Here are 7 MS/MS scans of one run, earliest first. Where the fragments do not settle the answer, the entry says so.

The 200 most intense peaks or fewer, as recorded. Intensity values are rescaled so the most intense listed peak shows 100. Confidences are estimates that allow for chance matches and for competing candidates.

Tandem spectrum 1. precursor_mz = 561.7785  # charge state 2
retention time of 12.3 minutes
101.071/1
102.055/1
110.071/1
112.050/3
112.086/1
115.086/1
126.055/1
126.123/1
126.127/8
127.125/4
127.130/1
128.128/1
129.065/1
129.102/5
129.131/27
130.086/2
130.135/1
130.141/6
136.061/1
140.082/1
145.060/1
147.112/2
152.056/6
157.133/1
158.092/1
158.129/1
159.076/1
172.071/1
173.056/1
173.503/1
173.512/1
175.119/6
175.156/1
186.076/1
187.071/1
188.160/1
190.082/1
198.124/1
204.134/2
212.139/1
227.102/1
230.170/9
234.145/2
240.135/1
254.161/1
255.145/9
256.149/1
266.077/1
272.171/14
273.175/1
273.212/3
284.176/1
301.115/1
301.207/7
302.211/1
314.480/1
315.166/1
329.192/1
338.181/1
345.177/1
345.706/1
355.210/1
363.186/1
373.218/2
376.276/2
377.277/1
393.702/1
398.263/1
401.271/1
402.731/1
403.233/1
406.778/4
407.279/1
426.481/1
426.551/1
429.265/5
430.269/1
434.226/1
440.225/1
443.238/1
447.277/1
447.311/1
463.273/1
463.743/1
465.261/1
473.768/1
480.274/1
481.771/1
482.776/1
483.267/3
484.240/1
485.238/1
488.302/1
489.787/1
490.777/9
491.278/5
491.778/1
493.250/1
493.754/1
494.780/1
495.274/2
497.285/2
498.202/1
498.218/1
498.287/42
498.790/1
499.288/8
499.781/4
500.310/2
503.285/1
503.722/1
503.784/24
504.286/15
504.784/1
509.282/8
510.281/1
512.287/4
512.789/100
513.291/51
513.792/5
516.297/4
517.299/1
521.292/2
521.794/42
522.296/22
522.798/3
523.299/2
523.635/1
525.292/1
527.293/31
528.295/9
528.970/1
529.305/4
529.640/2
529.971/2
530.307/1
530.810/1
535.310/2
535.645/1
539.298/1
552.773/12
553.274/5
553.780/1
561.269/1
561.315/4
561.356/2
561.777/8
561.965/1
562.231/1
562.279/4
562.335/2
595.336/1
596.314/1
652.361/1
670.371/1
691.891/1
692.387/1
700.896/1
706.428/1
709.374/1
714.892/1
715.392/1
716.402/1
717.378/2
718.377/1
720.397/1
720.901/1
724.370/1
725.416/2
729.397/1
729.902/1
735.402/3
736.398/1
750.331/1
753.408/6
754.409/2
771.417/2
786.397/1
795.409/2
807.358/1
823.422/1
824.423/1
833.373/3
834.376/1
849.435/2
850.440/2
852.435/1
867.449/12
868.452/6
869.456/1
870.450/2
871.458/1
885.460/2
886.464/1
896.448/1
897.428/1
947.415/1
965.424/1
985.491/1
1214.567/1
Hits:
- [+229.1629]-AQS[+79.9663]PGTPR - 0.99
PTMs: a TMT 6/10/11-plex tag on the N-terminus and phosphorylation on S3
Theoretical neutral mass: 1121.5433 Da
Precursor mass error: -0.8 ppm
Order not fixed by the main ion series: P4-G5
Peaks accounted for: 175.119 is y(1), 272.171 is y(2), 373.218 is y(3), 527.293 is y(5), 301.207 is b(1), 429.265 is b(2), 750.331 is b(5), 158.092 is y(1)-NH3, 254.161 is y(2)-H2O, 255.145 is y(2)-NH3, 355.210 is y(3)-H2O, 509.282 is y(5)-H2O, 596.314 is y(6)-H3PO4, 724.370 is y(7)-H3PO4, 498.287 is b(3)-H3PO4, 595.336 is b(4)-H3PO4, 652.361 is b(5)-H3PO4, 753.408 is b(6)-H3PO4, 833.373 is b(6)-H2O, 273.212 is a(1), 401.271 is a(2), 512.789 is prec-H3PO4++, 552.773 is prec-H2O++, 561.777 is prec++, 159.076 is internal GT, 101.071 is Q immonium, 112.086 is R-NH3 immonium, 230.170 is whole tag, 126.123 is reporter, 126.127 is reporter, 127.125 is reporter, 127.130 is reporter, 128.128 is reporter, 129.131 is reporter, 130.135 is reporter, 130.141 is reporter, 256.149 is y(2)-NH3 13C, 273.175 is y(2) 13C, 302.211 is b(1) 13C, 430.269 is b(2) 13C, 499.288 is b(3)-H3PO4 13C, 510.281 is y(5)-H2O 13C, 513.291 is prec-H3PO4++ 13C, 513.792 is prec-H3PO4++ 13C2, 528.295 is y(5) 13C, 553.274 is prec-H2O++ 13C, 553.780 is prec-H2O++ 13C2, 562.279 is prec++ 13C, 754.409 is b(6)-H3PO4 13C, 834.376 is b(6)-H2O 13C

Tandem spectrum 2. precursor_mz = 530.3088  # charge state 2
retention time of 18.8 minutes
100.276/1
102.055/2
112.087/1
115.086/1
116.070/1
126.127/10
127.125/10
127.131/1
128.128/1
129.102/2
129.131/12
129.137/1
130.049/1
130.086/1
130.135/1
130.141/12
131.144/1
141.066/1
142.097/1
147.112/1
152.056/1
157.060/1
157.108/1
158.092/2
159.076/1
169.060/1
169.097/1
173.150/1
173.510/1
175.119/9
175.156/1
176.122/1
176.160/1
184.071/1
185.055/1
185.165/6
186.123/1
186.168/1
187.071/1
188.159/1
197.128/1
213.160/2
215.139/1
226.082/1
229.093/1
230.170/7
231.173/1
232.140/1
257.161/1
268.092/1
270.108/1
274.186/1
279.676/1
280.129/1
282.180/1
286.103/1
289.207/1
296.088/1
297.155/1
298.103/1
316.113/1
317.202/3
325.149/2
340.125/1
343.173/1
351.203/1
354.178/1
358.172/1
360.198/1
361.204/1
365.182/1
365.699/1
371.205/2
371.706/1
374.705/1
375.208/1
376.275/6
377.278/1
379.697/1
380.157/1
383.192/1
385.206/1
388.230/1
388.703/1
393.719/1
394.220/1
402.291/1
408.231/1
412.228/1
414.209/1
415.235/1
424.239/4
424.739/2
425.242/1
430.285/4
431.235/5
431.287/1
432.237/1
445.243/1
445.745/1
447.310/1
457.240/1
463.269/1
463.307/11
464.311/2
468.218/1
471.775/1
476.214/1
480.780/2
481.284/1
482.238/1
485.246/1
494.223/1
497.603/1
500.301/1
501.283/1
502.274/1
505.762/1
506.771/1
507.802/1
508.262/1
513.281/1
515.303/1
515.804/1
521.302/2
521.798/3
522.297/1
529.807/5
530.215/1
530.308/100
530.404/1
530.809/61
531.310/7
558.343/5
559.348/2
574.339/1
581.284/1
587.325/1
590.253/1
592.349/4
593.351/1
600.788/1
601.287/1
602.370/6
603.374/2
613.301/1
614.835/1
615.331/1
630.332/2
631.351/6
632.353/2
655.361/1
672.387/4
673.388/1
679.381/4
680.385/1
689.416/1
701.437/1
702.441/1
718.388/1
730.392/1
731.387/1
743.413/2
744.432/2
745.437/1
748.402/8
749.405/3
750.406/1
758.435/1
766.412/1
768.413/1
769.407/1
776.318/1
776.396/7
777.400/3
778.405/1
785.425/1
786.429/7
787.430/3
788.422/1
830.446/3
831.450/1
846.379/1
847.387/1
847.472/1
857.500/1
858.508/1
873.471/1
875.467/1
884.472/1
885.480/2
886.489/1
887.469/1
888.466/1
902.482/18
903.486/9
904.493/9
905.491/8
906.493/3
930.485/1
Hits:
- [+229.1629]-SIQNNVR - 0.99
PTMs: a TMT 6/10/11-plex tag on the N-terminus
Theoretical neutral mass: 1058.6035 Da
Precursor mass error: -0.5 ppm
Order not fixed by the main ion series: none
Peaks accounted for: 175.119 is y(1), 274.186 is y(2), 388.230 is y(3), 502.274 is y(4), 630.332 is y(5), 743.413 is y(6), 317.202 is b(1), 430.285 is b(2), 558.343 is b(3), 672.387 is b(4), 786.429 is b(5), 157.108 is y(1)-H2O, 158.092 is y(1)-NH3, 257.161 is y(2)-NH3, 371.205 is y(3)-NH3, 485.246 is y(4)-NH3, 613.301 is y(5)-NH3, 655.361 is b(4)-NH3, 768.413 is b(5)-H2O, 769.407 is b(5)-NH3, 289.207 is a(1), 402.291 is a(2), 758.435 is a(5), 521.302 is prec-H2O++, 521.798 is prec-NH3++, 530.308 is prec++, 112.087 is R-NH3 immonium, 230.170 is whole tag, 126.127 is reporter, 127.125 is reporter, 127.131 is reporter, 128.128 is reporter, 129.131 is reporter, 129.137 is reporter, 130.135 is reporter, 130.141 is reporter, 131.144 is reporter, 176.122 is y(1) 13C, 231.173 is whole tag 13C, 431.287 is b(2) 13C, 522.297 is prec-NH3++ 13C, 530.809 is prec++ 13C, 531.310 is prec++ 13C2, 559.348 is b(3) 13C, 673.388 is b(4) 13C, 787.430 is b(5) 13C

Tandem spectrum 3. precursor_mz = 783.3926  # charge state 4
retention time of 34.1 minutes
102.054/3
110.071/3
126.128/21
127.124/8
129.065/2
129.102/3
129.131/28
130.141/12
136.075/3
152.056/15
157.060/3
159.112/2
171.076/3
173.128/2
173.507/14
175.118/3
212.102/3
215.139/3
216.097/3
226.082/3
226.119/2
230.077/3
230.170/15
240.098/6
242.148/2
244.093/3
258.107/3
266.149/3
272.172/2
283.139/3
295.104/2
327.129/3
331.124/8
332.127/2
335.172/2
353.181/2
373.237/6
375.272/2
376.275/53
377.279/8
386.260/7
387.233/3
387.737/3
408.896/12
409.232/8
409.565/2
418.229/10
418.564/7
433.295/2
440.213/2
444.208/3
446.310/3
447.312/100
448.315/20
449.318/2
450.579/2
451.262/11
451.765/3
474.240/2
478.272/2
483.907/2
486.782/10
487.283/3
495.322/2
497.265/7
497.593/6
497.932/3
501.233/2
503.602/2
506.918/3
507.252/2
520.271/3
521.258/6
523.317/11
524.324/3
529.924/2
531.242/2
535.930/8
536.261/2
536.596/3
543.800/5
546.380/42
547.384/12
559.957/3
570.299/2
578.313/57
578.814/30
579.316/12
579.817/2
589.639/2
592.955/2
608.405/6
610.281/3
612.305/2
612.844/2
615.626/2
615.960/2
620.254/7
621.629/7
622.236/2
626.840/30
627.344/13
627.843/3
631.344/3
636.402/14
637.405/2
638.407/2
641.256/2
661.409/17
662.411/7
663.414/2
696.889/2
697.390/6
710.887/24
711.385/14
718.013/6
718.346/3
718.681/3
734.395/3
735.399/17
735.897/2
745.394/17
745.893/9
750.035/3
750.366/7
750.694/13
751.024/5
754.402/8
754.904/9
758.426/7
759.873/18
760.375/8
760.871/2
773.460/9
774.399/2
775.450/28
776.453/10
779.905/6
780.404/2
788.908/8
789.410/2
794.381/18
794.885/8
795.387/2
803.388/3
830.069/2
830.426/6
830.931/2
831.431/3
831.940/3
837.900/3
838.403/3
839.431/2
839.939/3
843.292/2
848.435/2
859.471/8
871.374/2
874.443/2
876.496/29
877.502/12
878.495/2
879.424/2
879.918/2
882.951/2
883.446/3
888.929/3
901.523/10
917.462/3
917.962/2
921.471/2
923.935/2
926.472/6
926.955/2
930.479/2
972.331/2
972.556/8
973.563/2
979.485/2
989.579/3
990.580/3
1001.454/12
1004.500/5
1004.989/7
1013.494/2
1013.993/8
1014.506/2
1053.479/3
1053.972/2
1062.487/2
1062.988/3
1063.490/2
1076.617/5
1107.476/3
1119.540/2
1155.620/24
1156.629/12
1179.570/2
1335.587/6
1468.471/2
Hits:
- [+229.1629]-GVHIHQAGGS[+79.9663]PPASSTSSSSLTNDVAK[+229.1629] - 0.99
PTMs: a TMT 6/10/11-plex tag on the N-terminus, phosphorylation on S10 and a TMT 6/10/11-plex tag on K27
Theoretical neutral mass: 3129.5498 Da
Precursor mass error: -2.7 ppm
Order not fixed by the main ion series: G1-V2, S10-A13, S15-S19
Peaks accounted for: 376.275 is y(1), 447.312 is y(2), 546.380 is y(3), 661.409 is y(4), 775.450 is y(5), 876.496 is y(6), 989.579 is y(7), 1076.617 is y(8), 386.260 is b(2), 523.317 is b(3), 636.402 is b(4), 773.460 is b(5), 387.233 is b(5)++, 901.523 is b(6), 451.262 is b(6)++, 972.556 is b(7), 486.782 is b(7)++, 543.800 is b(9)++, 759.873 is b(13)++, 506.918 is b(13)+++, 803.388 is b(14)++, 535.930 is b(14)+++, 758.426 is y(5)-NH3, 859.471 is y(6)-NH3, 930.479 is y(17)-H2O++, 478.272 is b(7)-NH3++, 1155.620 is b(10)-H3PO4, 578.313 is b(10)-H3PO4++, 626.840 is b(11)-H3PO4++, 710.887 is b(13)-H3PO4++, 754.402 is b(14)-H3PO4++, 794.381 is b(14)-H2O++, 837.900 is b(15)-H2O++, 848.435 is b(16)-H3PO4++, 1062.487 is b(20)-H2O++, 495.322 is a(3), 608.405 is a(4), 129.065 is internal AG, 215.139 is internal LT, 216.097 is internal TN, 230.077 is internal ND, 266.149 is internal PPA, 331.124 is internal TND, 353.181 is internal PPAS, 440.213 is internal PPASS, 444.208 is internal LTND, 531.242 is internal PASSTS, 110.071 is H immonium, 230.170 is whole tag, 126.128 is reporter, 127.124 is reporter, 129.131 is reporter, 130.141 is reporter, 332.127 is internal TND 13C, 377.279 is y(1) 13C, 387.737 is b(5)++ 13C, 448.315 is y(2) 13C, 449.318 is y(2) 13C2, 451.765 is b(6)++ 13C, 487.283 is b(7)++ 13C, 507.252 is b(13)+++ 13C, 524.324 is b(3) 13C, 536.261 is b(14)+++ 13C, 536.596 is b(14)+++ 13C2, 547.384 is y(3) 13C, 578.814 is b(10)-H3PO4++ 13C, 579.316 is b(10)-H3PO4++ 13C2, 579.817 is b(10)-H3PO4++ 13C3, 627.344 is b(11)-H3PO4++ 13C, 627.843 is b(11)-H3PO4++ 13C2, 637.405 is b(4) 13C, 638.407 is b(4) 13C2, 662.411 is y(4) 13C, 663.414 is y(4) 13C2, 711.385 is b(13)-H3PO4++ 13C, 754.904 is b(14)-H3PO4++ 13C, 760.375 is b(13)++ 13C, 760.871 is b(13)++ 13C2, 776.453 is y(5) 13C, 794.885 is b(14)-H2O++ 13C, 795.387 is b(14)-H2O++ 13C2, 838.403 is b(15)-H2O++ 13C, 877.502 is y(6) 13C, 973.563 is b(7) 13C, 990.580 is y(7) 13C, 1062.988 is b(20)-H2O++ 13C, 1063.490 is b(20)-H2O++ 13C2, 1156.629 is b(10)-H3PO4 13C

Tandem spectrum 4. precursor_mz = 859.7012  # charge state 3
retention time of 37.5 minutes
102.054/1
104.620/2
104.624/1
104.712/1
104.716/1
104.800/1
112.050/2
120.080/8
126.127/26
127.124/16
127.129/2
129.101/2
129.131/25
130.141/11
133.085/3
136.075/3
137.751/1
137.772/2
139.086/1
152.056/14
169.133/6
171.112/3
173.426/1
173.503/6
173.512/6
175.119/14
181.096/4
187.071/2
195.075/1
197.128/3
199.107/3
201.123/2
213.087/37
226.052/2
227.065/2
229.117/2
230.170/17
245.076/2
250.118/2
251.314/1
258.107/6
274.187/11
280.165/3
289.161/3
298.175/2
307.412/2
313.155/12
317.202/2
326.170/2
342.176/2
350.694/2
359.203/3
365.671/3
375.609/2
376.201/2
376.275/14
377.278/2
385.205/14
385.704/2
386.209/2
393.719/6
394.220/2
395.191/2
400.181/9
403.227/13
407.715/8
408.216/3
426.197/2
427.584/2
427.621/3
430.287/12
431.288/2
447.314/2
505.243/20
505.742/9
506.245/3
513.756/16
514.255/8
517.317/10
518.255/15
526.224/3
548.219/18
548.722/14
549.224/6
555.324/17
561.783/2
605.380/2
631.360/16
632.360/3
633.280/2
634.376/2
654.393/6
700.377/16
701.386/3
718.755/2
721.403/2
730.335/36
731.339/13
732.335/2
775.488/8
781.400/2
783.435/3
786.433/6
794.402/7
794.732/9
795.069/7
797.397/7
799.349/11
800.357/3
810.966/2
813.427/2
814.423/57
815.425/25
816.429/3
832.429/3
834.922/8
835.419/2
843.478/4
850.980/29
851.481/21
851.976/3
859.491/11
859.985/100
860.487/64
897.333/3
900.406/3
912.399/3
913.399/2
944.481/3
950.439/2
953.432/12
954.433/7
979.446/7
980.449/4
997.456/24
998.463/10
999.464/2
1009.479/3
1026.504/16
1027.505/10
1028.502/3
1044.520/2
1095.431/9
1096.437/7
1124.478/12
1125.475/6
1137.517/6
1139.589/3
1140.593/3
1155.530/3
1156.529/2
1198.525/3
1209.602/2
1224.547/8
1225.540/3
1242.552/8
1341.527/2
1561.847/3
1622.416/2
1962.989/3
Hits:
- [+229.1629]-SLSNS[+79.9663]NPDISGTPTS[+79.9663]PDDEVR - 0.99
PTMs: a TMT 6/10/11-plex tag on the N-terminus, phosphorylation on S5 and phosphorylation on S15
Theoretical neutral mass: 2576.0883 Da
Precursor mass error: -2.5 ppm
Order not fixed by the main ion series: S5-N6, P7-D8, I9-T12, P13-T14
Peaks accounted for: 175.119 is y(1), 274.187 is y(2), 403.227 is y(3), 518.255 is y(4), 633.280 is y(5), 730.335 is y(6), 365.671 is y(6)++, 897.333 is y(7), 1095.431 is y(9), 548.219 is y(9)++, 317.202 is b(1), 430.287 is b(2), 517.317 is b(3), 631.360 is b(4), 912.399 is b(6), 1124.478 is b(8), 799.349 is y(7)-H3PO4, 400.181 is y(7)-H3PO4++, 900.406 is y(8)-H3PO4, 997.456 is y(9)-H3PO4, 1155.530 is y(11)-H3PO4, 1242.552 is y(12)-H3PO4, 700.377 is b(5)-H3PO4, 814.423 is b(6)-H3PO4, 1026.504 is b(8)-H3PO4, 1139.589 is b(9)-H3PO4, 171.112 is internal TP-CO, 181.096 is internal TP-H2O, 199.107 is internal TP, 201.123 is internal LS, 213.087 is internal PD, 227.065 is internal DE-H2O, 229.117 is internal DI, 245.076 is internal DE, 326.170 is internal PDI, 102.054 is E immonium, 230.170 is whole tag, 126.127 is reporter, 127.124 is reporter, 127.129 is reporter, 129.131 is reporter, 130.141 is reporter, 431.288 is b(2) 13C, 548.722 is y(9)++ 13C, 549.224 is y(9)++ 13C2, 632.360 is b(4) 13C, 701.386 is b(5)-H3PO4 13C, 731.339 is y(6) 13C, 800.357 is y(7)-H3PO4 13C, 815.425 is b(6)-H3PO4 13C, 816.429 is b(6)-H3PO4 13C2, 913.399 is b(6) 13C, 998.463 is y(9)-H3PO4 13C, 999.464 is y(9)-H3PO4 13C2, 1027.505 is b(8)-H3PO4 13C, 1028.502 is b(8)-H3PO4 13C2, 1096.437 is y(9) 13C, 1125.475 is b(8) 13C, 1140.593 is b(9)-H3PO4 13C, 1156.529 is y(11)-H3PO4 13C

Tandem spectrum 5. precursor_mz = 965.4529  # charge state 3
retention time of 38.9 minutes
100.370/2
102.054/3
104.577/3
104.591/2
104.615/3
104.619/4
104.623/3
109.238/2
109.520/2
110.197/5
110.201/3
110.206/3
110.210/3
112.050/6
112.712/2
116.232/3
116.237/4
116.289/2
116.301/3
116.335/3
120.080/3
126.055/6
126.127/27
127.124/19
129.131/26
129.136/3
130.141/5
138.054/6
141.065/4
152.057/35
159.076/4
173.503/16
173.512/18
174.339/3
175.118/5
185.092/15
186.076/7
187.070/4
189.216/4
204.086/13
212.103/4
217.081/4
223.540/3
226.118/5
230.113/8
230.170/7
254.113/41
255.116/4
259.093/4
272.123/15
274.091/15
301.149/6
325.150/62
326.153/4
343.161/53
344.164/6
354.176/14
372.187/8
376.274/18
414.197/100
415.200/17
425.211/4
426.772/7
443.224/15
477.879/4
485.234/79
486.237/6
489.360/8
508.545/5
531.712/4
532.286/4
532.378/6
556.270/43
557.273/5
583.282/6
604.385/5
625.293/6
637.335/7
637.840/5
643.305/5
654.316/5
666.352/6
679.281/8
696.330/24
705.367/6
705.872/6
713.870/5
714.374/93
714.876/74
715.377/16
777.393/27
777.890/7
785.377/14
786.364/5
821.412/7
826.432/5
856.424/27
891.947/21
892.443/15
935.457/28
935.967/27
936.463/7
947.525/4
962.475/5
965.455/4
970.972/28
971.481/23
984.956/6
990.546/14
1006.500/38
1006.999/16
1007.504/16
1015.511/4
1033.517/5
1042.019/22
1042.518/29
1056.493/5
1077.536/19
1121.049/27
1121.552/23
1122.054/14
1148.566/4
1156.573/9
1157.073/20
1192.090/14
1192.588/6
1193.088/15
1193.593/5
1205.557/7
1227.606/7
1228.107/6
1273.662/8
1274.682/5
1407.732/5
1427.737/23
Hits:
- [+42.0106]-AASAAAASAAAASAASGS[+79.9663]PGPGEGSAGGEK[+229.1629]R - 0.98
PTMs: acetylation on the N-terminus, phosphorylation on S18 and a TMT 6/10/11-plex tag on K30
Theoretical neutral mass: 2893.3406 Da
Precursor mass error: -1.3 ppm
Order not fixed by the main ion series: A1-A2, A12-A15, S16-S18, P19-G20, P21-E23, G24-E29
Peaks accounted for: 175.118 is y(1), 532.378 is y(2), 990.546 is y(8), 1273.662 is y(11), 637.335 is y(11)++, 1427.737 is y(13), 714.374 is y(13)++, 1205.557 is y(25)++, 185.092 is b(2), 272.123 is b(3), 343.161 is b(4), 414.197 is b(5), 485.234 is b(6), 556.270 is b(7), 643.305 is b(8), 785.377 is b(10), 856.424 is b(11), 1156.573 is b(15), 705.367 is y(13)-H2O++, 777.393 is y(15)-H3PO4++, 891.947 is y(18)-H3PO4++, 935.457 is y(19)-H3PO4++, 970.972 is y(20)-H3PO4++, 1006.500 is y(21)-H3PO4++, 1042.019 is y(22)-H3PO4++, 1077.536 is y(23)-H3PO4++, 1121.049 is y(24)-H3PO4++, 1192.090 is y(26)-H3PO4++, 1227.606 is y(27)-H3PO4++, 254.113 is b(3)-H2O, 325.150 is b(4)-H2O, 625.293 is b(8)-H2O, 696.330 is b(9)-H2O, 965.455 is prec+++, 141.065 is internal AS-H2O, 159.076 is internal AS, 187.070 is internal GE, 212.103 is internal GPG, 230.113 is internal ASA, 301.149 is internal ASAA, 102.054 is E immonium, 230.170 is whole tag, 126.127 is reporter, 127.124 is reporter, 129.131 is reporter, 129.136 is reporter, 130.141 is reporter, 255.116 is b(3)-H2O 13C, 326.153 is b(4)-H2O 13C, 344.164 is b(4) 13C, 415.200 is b(5) 13C, 486.237 is b(6) 13C, 557.273 is b(7) 13C, 637.840 is y(11)++ 13C, 705.872 is y(13)-H2O++ 13C, 714.876 is y(13)++ 13C, 715.377 is y(13)++ 13C2, 777.890 is y(15)-H3PO4++ 13C, 892.443 is y(18)-H3PO4++ 13C, 935.967 is y(19)-H3PO4++ 13C, 936.463 is y(19)-H3PO4++ 13C2, 971.481 is y(20)-H3PO4++ 13C, 1006.999 is y(21)-H3PO4++ 13C, 1007.504 is y(21)-H3PO4++ 13C2, 1042.518 is y(22)-H3PO4++ 13C, 1121.552 is y(24)-H3PO4++ 13C, 1122.054 is y(24)-H3PO4++ 13C2, 1192.588 is y(26)-H3PO4++ 13C, 1193.088 is y(26)-H3PO4++ 13C2, 1193.593 is y(26)-H3PO4++ 13C3, 1228.107 is y(27)-H3PO4++ 13C

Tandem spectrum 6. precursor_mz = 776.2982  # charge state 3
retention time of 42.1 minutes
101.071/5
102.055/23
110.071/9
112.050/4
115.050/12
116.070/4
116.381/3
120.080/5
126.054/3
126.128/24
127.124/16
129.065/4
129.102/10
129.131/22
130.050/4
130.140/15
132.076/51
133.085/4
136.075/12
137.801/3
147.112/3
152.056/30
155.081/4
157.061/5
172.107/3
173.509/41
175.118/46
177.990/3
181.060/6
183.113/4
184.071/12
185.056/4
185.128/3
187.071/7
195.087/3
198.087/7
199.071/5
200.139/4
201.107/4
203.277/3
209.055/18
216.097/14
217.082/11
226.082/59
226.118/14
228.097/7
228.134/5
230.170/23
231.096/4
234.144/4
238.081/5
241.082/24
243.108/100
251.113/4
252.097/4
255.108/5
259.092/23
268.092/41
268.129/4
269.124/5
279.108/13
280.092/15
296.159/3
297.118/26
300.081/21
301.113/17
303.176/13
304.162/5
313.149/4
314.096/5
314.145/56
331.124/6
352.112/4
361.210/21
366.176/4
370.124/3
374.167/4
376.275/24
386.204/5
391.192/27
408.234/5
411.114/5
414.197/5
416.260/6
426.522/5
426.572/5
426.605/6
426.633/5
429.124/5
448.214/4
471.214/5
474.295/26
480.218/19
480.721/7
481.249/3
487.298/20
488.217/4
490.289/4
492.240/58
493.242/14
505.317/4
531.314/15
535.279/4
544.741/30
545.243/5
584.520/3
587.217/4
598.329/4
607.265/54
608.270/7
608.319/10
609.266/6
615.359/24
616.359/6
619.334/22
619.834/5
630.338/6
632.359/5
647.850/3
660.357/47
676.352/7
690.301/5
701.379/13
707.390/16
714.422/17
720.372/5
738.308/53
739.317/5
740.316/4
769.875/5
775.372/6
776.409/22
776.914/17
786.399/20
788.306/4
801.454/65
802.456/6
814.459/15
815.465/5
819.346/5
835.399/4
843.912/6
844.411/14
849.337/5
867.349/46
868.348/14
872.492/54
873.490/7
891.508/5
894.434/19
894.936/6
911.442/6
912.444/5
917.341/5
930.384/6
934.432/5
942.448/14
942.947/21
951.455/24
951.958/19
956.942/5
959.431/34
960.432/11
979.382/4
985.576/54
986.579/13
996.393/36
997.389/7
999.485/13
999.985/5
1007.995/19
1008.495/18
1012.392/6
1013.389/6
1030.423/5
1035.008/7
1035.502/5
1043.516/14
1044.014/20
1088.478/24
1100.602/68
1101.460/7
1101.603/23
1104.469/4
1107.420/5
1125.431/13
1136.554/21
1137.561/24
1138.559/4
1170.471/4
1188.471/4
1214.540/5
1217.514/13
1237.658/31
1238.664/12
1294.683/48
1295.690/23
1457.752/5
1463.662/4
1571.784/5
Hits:
- [+229.1629]-MLGEDS[+79.9663]DEEEEM[+15.9949]DTSER - 0.99
PTMs: a TMT 6/10/11-plex tag on the N-terminus, phosphorylation on S6 and oxidation on M12
Theoretical neutral mass: 2325.8705 Da
Precursor mass error: +1.0 ppm
Order not fixed by the main ion series: D5-E9, E10-M12
Peaks accounted for: 175.118 is y(1), 304.162 is y(2), 391.192 is y(3), 492.240 is y(4), 607.265 is y(5), 1012.392 is y(8), 361.210 is b(1), 474.295 is b(2), 531.314 is b(3), 660.357 is b(4), 374.167 is y(3)-NH3, 690.301 is y(6)-CH4SO, 819.346 is y(7)-CH4SO, 844.411 is b(6)-H3PO4, 959.431 is b(7)-H3PO4, 1088.478 is b(8)-H3PO4, 1217.514 is b(9)-H3PO4, 632.359 is a(4), 102.055 is E immonium, 230.170 is whole tag, 126.128 is reporter, 127.124 is reporter, 129.131 is reporter, 130.140 is reporter, 493.242 is y(4) 13C, 608.270 is y(5) 13C, 960.432 is b(7)-H3PO4 13C, 1013.389 is y(8) 13C

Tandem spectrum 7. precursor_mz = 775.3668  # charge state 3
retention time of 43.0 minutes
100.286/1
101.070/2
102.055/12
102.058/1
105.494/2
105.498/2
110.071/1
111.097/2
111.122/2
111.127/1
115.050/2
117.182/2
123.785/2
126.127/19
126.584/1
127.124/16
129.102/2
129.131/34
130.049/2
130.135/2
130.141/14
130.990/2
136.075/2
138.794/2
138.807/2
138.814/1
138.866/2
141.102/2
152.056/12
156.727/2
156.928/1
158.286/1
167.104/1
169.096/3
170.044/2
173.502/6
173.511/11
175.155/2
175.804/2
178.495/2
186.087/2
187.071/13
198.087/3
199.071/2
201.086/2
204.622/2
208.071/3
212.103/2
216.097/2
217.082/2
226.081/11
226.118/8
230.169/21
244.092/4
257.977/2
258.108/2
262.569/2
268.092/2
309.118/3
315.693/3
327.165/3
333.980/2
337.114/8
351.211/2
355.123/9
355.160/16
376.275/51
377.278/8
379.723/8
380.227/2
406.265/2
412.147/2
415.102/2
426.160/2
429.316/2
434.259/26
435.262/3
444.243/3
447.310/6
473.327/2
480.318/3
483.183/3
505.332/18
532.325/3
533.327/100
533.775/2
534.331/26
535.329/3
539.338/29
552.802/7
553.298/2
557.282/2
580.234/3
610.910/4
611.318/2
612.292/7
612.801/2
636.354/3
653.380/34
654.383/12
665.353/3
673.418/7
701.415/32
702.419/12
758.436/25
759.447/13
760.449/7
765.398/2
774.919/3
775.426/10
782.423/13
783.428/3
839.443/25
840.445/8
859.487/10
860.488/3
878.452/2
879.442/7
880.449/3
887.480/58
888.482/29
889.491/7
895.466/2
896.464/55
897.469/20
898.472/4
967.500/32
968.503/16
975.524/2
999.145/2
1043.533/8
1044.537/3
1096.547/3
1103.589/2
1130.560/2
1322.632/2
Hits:
- [+229.1629]-GFVPAGESS[+79.9663]SEAGGENYK[+229.1629] - 0.55
- [+229.1629]-GFVPAGES[+79.9663]SSEAGGENYK[+229.1629] - 0.35
- [+229.1629]-GFVPAGESSS[+79.9663]EAGGENYK[+229.1629] - 0.10
The fragments leave the site open.
Peaks accounted for for the first candidate: 376.275 is y(1), 539.338 is y(2), 653.380 is y(3), 782.423 is y(4), 839.443 is y(5), 896.464 is y(6), 967.500 is y(7), 1096.547 is y(8), 434.259 is b(2), 533.327 is b(3), 701.415 is b(5), 758.436 is b(6), 887.480 is b(7), 636.354 is y(3)-NH3, 765.398 is y(4)-NH3, 878.452 is y(6)-H2O, 879.442 is y(6)-NH3, 1043.533 is b(9)-H3PO4, 1130.560 is b(10)-H3PO4, 406.265 is a(2), 505.332 is a(3), 673.418 is a(5), 859.487 is a(7), 115.050 is internal GG, 141.102 is internal PA-CO, 169.096 is internal PA, 186.087 is internal AGG, 187.071 is internal GE, 199.071 is internal ES-H2O, 201.086 is internal EA, 216.097 is internal EN-CO, 217.082 is internal ES, 226.081 is internal EN-H2O, 226.118 is internal PAG, 244.092 is internal EN, 258.108 is internal AGE, 355.160 is internal PAGE, 102.055 is E immonium, 136.075 is Y immonium, 230.169 is whole tag, 126.127 is reporter, 127.124 is reporter, 129.131 is reporter, 130.135 is reporter, 130.141 is reporter, 377.278 is y(1) 13C, 435.262 is b(2) 13C, 534.331 is b(3) 13C, 654.383 is y(3) 13C, 702.419 is b(5) 13C, 783.428 is y(4) 13C, 840.445 is y(5) 13C, 860.488 is a(7) 13C, 880.449 is y(6)-NH3 13C, 888.482 is b(7) 13C, 889.491 is b(7) 13C2, 897.469 is y(6) 13C, 898.472 is y(6) 13C2, 968.503 is y(7) 13C, 1044.537 is b(9)-H3PO4 13C

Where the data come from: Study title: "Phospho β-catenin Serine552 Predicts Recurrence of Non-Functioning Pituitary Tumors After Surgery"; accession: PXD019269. Taxon: Homo sapiens. SDS lysis of frozen tumour tissue, pooling per subgroup, trypsin digestion, TMT 4-plex labelling, basic pH RP fractionation into 12 fractions, TiO2 phosphopeptide enrichment; nanoLC-MS/MS on Orbitrap Fusion/Velos, HCD, data-dependent. The sample: material: pituitary tumour tissue; clinical group: non-functioning pituitary tumour; extract: TiO2 phosphopeptide enrichment; tmt channels: non-invasive/non-recurrent (126), invasive (127, 129), recurrent (130); fraction: bRPLC fraction 3. Protein cleavage by trypsin. Which fragmentation method? HCD.